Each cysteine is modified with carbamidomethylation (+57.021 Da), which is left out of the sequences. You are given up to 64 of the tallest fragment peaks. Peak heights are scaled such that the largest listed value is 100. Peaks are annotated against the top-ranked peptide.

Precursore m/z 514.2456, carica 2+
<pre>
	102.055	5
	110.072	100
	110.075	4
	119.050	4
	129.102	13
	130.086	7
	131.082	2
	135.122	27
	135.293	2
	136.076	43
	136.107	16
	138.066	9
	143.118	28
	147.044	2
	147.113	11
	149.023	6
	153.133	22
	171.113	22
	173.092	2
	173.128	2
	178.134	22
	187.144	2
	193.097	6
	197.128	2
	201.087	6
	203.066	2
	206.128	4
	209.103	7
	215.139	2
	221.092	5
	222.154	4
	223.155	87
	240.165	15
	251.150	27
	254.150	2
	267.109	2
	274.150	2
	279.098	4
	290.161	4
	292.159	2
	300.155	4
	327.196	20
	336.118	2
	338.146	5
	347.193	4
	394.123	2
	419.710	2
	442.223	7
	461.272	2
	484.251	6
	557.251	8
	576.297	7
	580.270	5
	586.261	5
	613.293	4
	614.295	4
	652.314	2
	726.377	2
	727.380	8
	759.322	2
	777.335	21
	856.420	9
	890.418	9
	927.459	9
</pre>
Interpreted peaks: y1 +K(+6.02) (153.133), y2 +S (240.165), y3 +S (327.196), y4 +D (442.223), y5 +D (557.251), y7 +GY (777.335), y8 +I (890.418), b2 +HI (251.150), b5 +GYD (586.261), y1-H2O (135.122), y1-NH3 (136.107), y2-H2O (222.154), y7-H2O (759.322), b3-H2O (290.161), a2 (223.155), internal-IG-CO (143.118), internal-IG (171.113), internal-GY-CO (193.097), internal-DS (203.066), internal-GY (221.092), internal-YD (279.098), internal-GYD (336.118), internal-YDD (394.123), H immonium (110.072), Y immonium (136.076)
Possible sequences:
1. HIGYDDSSK(+6.02) (confident)
Modified residues: a heavy SILAC label on K9 | Elemental formula: C37[13C]6H64N12O17 | Error: +5.1 ppm | Explained intensity: 71% | Bonds covered: 7 of 8 | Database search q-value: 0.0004 | Species: Mus musculus

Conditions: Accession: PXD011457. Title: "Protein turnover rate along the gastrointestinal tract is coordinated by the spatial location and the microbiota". Sample: Mus musculus. The peptides result from digestion with trypsin. Ion dissociation was performed by HCD.